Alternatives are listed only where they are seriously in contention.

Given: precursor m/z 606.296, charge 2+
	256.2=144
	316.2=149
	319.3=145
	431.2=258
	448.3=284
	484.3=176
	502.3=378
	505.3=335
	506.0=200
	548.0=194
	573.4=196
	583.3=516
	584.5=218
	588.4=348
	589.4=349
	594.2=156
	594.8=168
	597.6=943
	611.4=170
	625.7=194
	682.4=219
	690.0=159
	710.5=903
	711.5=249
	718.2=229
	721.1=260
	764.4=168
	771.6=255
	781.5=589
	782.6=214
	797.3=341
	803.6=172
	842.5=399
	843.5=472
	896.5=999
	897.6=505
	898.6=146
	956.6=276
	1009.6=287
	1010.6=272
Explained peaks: 319.3 (y3 +ATK); 448.3 (y4 +E); 611.4 (y5 +Y); 710.5 (y6 +V); 781.5 (y7 +A); 896.5 (y8 +D); 1009.6 (y9 +I); 505.3 (y9++); 316.2 (b3 +SDI); 431.2 (b4 +D); 502.3 (b5 +A); 764.4 (b7 +VY); 484.3 (b5-H2O); 597.6 (p-H2O++); 711.5 (y6 iso1); 782.6 (y7 iso1); 897.6 (y8 iso1)
Candidate peptides:
#1 SDIDAVYEATK (firm)
Modifications: none; Chemical formula: C52H82N12O21; Monoisotopic mass: 1210.5717 Da; From protein: 2-isopropylmalate synthase (leuA, A6QIQ3); Precursor neutral mass: 1210.577 Da; Residues whose order the peaks leave open: S1-D2, A9-K11

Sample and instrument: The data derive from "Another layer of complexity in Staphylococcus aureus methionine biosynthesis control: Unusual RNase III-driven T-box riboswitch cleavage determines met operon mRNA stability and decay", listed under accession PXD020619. The sample analysed here came from Staphylococcus aureus subsp. aureus str. Newman. Peptides were generated by digestion with trypsin. Fragmentation: CID. The fragment scans are low resolution (about ±0.5 m/z).